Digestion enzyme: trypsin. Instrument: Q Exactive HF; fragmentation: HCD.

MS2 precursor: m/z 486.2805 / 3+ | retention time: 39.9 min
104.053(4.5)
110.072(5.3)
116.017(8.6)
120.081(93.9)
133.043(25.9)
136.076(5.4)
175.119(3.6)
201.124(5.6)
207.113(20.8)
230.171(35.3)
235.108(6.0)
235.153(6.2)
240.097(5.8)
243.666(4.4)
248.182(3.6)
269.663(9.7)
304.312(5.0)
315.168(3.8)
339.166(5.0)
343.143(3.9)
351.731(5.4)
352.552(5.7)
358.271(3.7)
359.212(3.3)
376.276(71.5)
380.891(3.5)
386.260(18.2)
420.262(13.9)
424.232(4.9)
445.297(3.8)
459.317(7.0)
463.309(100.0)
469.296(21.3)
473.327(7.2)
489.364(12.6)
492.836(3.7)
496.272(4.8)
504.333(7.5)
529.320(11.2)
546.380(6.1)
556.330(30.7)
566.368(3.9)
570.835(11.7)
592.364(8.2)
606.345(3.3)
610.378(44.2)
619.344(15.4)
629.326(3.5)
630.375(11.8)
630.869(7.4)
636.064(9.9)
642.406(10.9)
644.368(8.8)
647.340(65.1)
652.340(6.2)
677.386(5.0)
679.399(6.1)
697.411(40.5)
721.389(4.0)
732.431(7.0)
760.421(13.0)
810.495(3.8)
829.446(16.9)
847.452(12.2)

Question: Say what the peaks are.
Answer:
| m/z | ion |
|---|---|
| 376.28 | y1 |
| 463.31 | y2 |
| 610.38 | y3 |
| 697.41 | y4 |
| 810.50 | y5 |
| 386.26 | b2 |
| 647.34 | b4 |
| 760.42 | b5 |
| 847.45 | b6 |
| 445.30 | y2-H2O |
| 592.36 | y3-H2O |
| 679.40 | y4-H2O |
| 469.30 | b3-H2O |
| 629.33 | b4-H2O |
| 829.45 | b6-H2O |
| 459.32 | a3 |
| 619.34 | a4 |
| 732.43 | a5 |
| 201.12 | internal VT |
| 207.11 | internal SF-CO |
| 235.11 | internal SF |
| 120.08 | Imm-F |
| 133.04 | Imm-C(cam) |
| 230.17 | tag ion |

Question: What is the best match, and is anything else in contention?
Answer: (tmt)-GVTC(cam)LSFSK(tmt) (0.99)

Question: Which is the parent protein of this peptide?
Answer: WD40 repeat-containing protein SMU1 (Smu1, Q99M63), residues 309 to 317.

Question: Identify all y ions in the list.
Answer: y1, y2, y3, y4 and y5.

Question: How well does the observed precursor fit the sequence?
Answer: m/z calculated: 486.2793. Resulting error: +2.4 ppm.